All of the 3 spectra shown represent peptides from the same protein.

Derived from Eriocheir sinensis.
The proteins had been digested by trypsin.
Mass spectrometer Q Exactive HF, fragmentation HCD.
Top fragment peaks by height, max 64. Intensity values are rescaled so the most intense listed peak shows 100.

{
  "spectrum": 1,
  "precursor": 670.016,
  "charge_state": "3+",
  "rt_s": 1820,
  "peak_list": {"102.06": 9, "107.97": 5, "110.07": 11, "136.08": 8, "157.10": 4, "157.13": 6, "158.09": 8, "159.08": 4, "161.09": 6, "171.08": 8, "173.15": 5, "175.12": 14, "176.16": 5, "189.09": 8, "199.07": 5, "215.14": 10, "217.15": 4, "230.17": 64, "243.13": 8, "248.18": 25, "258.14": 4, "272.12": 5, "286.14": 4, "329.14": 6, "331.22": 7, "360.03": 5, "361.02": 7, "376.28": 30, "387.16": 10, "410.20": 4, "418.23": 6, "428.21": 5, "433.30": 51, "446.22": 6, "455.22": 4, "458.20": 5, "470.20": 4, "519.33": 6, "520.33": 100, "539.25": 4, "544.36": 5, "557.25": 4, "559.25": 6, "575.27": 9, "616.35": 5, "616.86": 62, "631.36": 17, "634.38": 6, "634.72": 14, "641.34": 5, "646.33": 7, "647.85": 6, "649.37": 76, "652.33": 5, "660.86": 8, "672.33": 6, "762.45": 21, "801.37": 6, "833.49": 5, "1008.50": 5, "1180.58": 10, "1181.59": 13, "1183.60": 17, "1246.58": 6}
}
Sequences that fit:
- TSTGVEITAGGSNALESGK[TMT6plex] 99%
Fragment ions:
  520.33 y3
  649.37 y4
  230.17 cleaved tag
  433.30 y2
  376.28 y1
  762.45 y5
  631.36 y4-H2O
  215.14 IT internal
  102.06 Imm-E
  575.27 b6
  189.09 b2
  243.13 EI internal
  171.08 b2-H2O
  660.86 y12++
  446.22 b5
  329.14 b4-H2O
  161.09 a2
  418.23 a5
  1246.58 b14
  833.49 y6
  428.21 b5-H2O
  272.12 b3-H2O
  217.15 y2++
  157.10 GV internal
  557.25 b6-H2O
  286.14 GVE internal
  258.14 TGV internal
  159.08 TG internal

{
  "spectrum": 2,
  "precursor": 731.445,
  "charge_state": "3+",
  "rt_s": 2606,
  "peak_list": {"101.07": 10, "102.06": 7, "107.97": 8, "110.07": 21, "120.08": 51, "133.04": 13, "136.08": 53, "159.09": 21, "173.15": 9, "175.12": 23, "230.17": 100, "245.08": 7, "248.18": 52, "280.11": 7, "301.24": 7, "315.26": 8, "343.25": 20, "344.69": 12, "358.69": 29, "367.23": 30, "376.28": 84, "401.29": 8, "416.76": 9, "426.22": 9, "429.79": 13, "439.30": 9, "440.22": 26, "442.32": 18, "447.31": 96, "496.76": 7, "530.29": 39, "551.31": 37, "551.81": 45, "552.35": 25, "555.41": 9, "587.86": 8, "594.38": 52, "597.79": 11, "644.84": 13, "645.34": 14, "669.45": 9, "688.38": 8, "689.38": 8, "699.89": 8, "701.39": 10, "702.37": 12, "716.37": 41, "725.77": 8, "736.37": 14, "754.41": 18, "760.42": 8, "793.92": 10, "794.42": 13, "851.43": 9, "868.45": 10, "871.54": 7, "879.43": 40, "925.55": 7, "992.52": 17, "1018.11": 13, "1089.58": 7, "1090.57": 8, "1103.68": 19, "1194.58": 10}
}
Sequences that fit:
- [TMT6plex]-LVLNTTFAPQ[Deamidated]SGK[TMT6plex]K[TMT6plex] 95%
Fragment ions:
  230.17 cleaved tag
  376.28 y1
  120.08 Imm-F
  552.35 y6++
  343.25 b1
  1103.68 y6
  442.32 b2
  669.45 b4
  439.30 y4++
  555.41 b3
  725.77 prec-NH3+++
  315.26 a1
  587.86 y7++
  871.54 b6
  925.55 y13++

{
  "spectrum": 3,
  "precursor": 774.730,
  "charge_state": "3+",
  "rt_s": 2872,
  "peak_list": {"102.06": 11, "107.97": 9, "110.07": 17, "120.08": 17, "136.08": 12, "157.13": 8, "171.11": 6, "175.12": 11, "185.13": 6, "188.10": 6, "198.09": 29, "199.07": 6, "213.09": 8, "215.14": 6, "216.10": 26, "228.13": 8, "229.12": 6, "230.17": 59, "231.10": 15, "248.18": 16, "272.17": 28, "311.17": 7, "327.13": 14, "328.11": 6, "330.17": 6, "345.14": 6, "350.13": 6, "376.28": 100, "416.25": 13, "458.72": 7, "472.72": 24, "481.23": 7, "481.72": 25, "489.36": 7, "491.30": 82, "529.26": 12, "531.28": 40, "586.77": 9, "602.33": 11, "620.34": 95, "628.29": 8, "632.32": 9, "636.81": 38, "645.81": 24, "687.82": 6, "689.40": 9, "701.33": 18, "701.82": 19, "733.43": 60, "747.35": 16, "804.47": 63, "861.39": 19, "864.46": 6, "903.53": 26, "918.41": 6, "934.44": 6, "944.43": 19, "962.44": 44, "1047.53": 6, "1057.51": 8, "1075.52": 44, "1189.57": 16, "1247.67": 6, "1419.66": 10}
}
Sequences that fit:
- [TMT6plex]-WN[Deamidated]TDNTLNTEVALEDK[TMT6plex] 99%
Fragment ions:
  376.28 y1
  620.34 y3
  491.30 y2
  804.47 y5
  733.43 y4
  230.17 cleaved tag
  962.44 b6
  1075.52 b7
  531.28 b2
  198.09 NT-H2O internal
  216.10 NT internal
  903.53 y6
  944.43 b6-H2O
  861.39 b5
  1189.57 b8
  747.35 b4
  231.10 TE internal
  327.13 NTE-H2O internal
  416.25 b1
  102.06 Imm-E
  602.33 y3-H2O
  1419.66 b10
  632.32 b3
  228.13 LN internal
  157.13 AL-CO internal
  1057.51 b7-H2O
  213.09 TE-H2O internal
  215.14 TL internal
  229.12 EV internal
  345.14 NTE internal
  330.17 TEV internal
  185.13 AL internal
  171.11 VA internal
  1247.67 y9
  1047.53 a7
  188.10 NT-CO internal
  934.44 a6

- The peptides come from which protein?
  Voltage-dependent anion-selective channel (D9IG67).

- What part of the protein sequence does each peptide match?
  TSTGVEITAGGSNALESGK (34-52), WNTDNTLNTEVALEDK (74-89), LVLNTTFAPQSGKK (96-109).

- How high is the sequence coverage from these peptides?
  Of 282 residues, they cover 49 (17%).